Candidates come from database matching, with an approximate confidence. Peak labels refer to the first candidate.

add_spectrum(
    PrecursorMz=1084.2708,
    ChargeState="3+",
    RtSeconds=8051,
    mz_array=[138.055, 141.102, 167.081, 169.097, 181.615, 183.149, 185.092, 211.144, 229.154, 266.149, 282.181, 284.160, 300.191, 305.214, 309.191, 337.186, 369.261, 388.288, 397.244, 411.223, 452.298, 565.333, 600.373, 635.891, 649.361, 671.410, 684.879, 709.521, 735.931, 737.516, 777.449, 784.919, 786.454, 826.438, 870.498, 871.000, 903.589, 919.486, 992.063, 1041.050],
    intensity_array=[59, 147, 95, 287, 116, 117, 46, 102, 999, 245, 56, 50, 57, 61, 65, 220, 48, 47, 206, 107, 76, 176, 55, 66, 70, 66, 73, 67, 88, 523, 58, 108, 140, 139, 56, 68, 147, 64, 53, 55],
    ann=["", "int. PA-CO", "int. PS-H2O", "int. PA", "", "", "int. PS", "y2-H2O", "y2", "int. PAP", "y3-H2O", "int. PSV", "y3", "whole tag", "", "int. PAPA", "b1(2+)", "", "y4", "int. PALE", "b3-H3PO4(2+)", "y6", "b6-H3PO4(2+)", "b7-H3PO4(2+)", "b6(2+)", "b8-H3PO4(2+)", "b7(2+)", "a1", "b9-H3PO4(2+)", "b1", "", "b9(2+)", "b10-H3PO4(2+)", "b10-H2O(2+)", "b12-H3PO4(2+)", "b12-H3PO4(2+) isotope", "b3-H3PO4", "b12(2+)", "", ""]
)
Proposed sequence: (+304.21)-K(+304.21)PS(+79.97)PAQAAETPALELPLPSVPAPAPL
Reliability: 0.90
Modifications: a TMTpro tag on the N-terminus, a TMTpro tag on K1 and phosphorylation on S3 | Calculated mass: 3249.7911 Da | Precursor error: -0.2 ppm | From protein: Negative elongation factor B (NELFB, Q8WX92) | Precursor neutral mass: 3249.791 Da | Stretches of unproven order: P2-Q6, A8-E9, T10-A12, L13-V20, P21-A22, P25-L26

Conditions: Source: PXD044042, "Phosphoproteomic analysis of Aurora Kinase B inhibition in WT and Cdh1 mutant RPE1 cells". Taxon: Homo sapiens. The digesting enzyme was trypsin. Spectra were acquired by HCD fragmentation; the instrument was Orbitrap Eclipse.